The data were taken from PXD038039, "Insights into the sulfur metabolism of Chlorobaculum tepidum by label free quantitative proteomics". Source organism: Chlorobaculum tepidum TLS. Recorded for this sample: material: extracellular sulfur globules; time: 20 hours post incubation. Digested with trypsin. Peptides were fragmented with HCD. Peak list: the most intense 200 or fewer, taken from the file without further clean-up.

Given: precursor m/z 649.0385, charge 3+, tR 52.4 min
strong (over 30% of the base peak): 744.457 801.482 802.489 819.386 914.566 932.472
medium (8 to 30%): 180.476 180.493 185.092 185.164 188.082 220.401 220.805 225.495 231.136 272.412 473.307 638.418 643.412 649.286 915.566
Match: TTAEYPVGIVLGTGLGGLVK (90%)
Calculated monoisotopic mass: 1944.0932 Da; From protein: Purine nucleoside phosphorylase (deoD, Q8KBH2); Position in protein: 19-38; Species: Chlorobaculum tepidum
Peak assignments: 185.092: b2-H2O, 473.307: y5, 643.412: y7, 744.457: y8, 801.482: y9, 802.489: y9 isotope, 819.386: b8, 914.566: y10, 915.566: y10 isotope, 932.472: b9